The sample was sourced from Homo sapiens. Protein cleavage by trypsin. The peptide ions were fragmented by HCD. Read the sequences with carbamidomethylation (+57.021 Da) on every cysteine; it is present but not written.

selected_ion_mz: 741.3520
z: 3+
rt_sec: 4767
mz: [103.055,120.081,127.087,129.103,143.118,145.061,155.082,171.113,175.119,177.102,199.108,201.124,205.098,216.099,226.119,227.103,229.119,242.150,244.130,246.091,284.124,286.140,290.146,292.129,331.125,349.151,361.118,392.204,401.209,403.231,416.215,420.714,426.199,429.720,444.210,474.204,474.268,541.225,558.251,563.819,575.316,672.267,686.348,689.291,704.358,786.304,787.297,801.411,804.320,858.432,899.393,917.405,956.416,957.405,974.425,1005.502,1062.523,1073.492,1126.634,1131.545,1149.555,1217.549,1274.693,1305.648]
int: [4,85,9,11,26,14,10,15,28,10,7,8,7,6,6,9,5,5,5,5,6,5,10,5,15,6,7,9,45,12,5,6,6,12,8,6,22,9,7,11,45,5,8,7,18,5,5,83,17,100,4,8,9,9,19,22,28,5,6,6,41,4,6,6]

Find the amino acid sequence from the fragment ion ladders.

Precursor record: m/z 741.3520 | charge 3+ | neutral mass 2221.034 Da.

The y-ion series, read from the C-terminus, with a start of 19.018 (water plus a proton):
y1 175.119: +156.101 = R
y2 290.146: +115.027 = D
y3 403.231: +113.085 = L/I
y4 474.268: +71.037 = A
y5 575.316: +101.048 = T
y6 704.358: +129.042 = E
y7 801.411: +97.053 = P
y8 858.432: +57.021 = G
y9 1005.502: +147.070 = F
y10 1062.523: +57.021 = G
y11 1149.555: +87.032 = S
y(n) 1305.648: +156.093 = perhaps R, or G + V (order unknown)
Last y ion to MH+: 916.39 = a gap that this step does not resolve

For the b series, read from the N-terminus and start from a proton (1.007):
b2 145.061: +144.054 = perhaps G + S (order unknown)
b3 216.099: +71.038 = A
b4 331.125: +115.026 = D
b5 444.210: +113.085 = L/I
b6 558.251: +114.041 = N
b7 689.291: +131.040 = M
b8 804.320: +115.029 = D
b9 917.405: +113.085 = L/I
b10 974.425: +57.020 = G
b11 1073.492: +99.067 = V
b13 1217.549: +144.057 = perhaps G + S (order unknown)

These steps get as far as (144.054 Da)ADLNMDLGVSGFGPETALDR, leaving the gaps open. L is written for L/I.

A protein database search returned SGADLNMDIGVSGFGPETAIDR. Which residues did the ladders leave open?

- SG: calculated 144.053, observed 144.054
Its calculated mass is 2221.032 Da, and the precursor gives 2221.034.

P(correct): 0.99
Ions assigned: 858.432 (y8), 120.081 (immonium F), 801.411 (y7), 575.316 (y5), 401.209 (y7(2+)), 1149.555 (y11), 175.119 (y1), 1062.523 (y10), 143.118 (int. IG-CO), 474.268 (y4), 1005.502 (y9), 974.425 (b10), 704.358 (y6), 804.320 (b8), 331.125 (b4), 171.113 (int. IG), 145.061 (b2), 403.231 (y3), 429.720 (y8(2+)), 290.146 (y2), 155.082 (int. GP), 177.102 (int. GF-CO), 541.225 (b6-NH3), 956.416 (b10-H2O), 227.103 (int. PE), 392.204 (y7-H2O(2+)), 957.405 (b10-NH3), 127.087 (int. GP-CO), 201.124 (int. DL-CO), 917.405 (b9), 444.210 (b5), 686.348 (y6-H2O), 361.118 (int. NMD), 558.251 (b6), 689.291 (b7), 205.098 (int. GF), 199.108 (int. PE-CO), 226.119 (int. GVS-H2O), 349.151 (int. SGFG), 474.204 (int. DLNM), 216.099 (b3), 284.124 (int. GPE), 420.714 (y8-H2O(2+)), 1131.545 (y11-H2O), 1305.648 (y13), 426.199 (b5-H2O), 229.119 (int. DL), 787.297 (b8-NH3), 416.215 (a5), 244.130 (int. GVS), 286.140 (int. DIG), 1073.492 (b11), 292.129 (int. SGF), 246.091 (int. NM), 786.304 (b8-H2O), 672.267 (b7-NH3), 1217.549 (b13), 899.393 (b9-H2O)